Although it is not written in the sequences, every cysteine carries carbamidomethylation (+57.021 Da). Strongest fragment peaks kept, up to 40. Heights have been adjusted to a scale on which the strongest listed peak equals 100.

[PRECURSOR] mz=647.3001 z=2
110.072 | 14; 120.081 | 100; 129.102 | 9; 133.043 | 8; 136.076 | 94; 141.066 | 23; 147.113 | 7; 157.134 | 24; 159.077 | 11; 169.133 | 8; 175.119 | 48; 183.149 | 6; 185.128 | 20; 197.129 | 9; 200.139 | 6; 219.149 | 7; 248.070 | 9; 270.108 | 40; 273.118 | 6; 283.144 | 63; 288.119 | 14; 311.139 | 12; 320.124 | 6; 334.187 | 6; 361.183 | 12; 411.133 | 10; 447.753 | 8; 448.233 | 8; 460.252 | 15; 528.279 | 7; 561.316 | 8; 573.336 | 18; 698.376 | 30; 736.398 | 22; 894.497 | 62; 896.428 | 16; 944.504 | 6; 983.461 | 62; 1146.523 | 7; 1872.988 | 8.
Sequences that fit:
#1 FYSCYLVADR	99%
Molecular formula: C59H84N14O17S; Calculated monoisotopic mass: 1292.5860 Da; Precursor error: -0.2 ppm; Intensity explained: 59%; Backbone bonds with an ion: 8 of 9; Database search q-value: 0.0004; Measured neutral mass: 1292.586 Da; Termini: one end was not made by the enzyme
Explained peaks:
110.072 | 14 ?; 120.081 | 100 imm(F); 129.102 | 9 ?; 133.043 | 8 imm(C(cam)); 136.076 | 94 imm(Y); 141.066 | 23 ?; 147.113 | 7 ?; 157.134 | 24 ?; 159.077 | 11 ?; 169.133 | 8 ?; 175.119 | 48 y_1+; 183.149 | 6 ?; 185.128 | 20 ?; 197.129 | 9 ?; 200.139 | 6 ?; 219.149 | 7 ?; 248.070 | 9 int(SC); 270.108 | 40 ?; 273.118 | 6 y_2-NH3+; 283.144 | 63 a_2+; 288.119 | 14 ?; 311.139 | 12 b_2+; 320.124 | 6 ?; 334.187 | 6 ?; 361.183 | 12 y_3+; 411.133 | 10 int(YSC); 447.753 | 8 ?; 448.233 | 8 ?; 460.252 | 15 y_4+; 528.279 | 7 ?; 561.316 | 8 ?; 573.336 | 18 y_5+; 698.376 | 30 ?; 736.398 | 22 y_6+; 894.497 | 62 ?; 896.428 | 16 y_7+; 944.504 | 6 ?; 983.461 | 62 y_8+; 1146.523 | 7 y_9+; 1872.988 | 8 ?.

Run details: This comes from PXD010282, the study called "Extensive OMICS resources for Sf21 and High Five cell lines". Species in the dataset: Spodoptera frugiperda and Trichoplusia ni. Sample conditions: strain: Sf21; material: cells; extract: tryptic peptides, high pH reversed-phase prefractionated; method: MaxQuant Andromeda peak list, HCD FTMS. Proteolytic enzyme: trypsin. Fragment m/z values are singly charged equivalents where a charge could be assigned, and as recorded otherwise.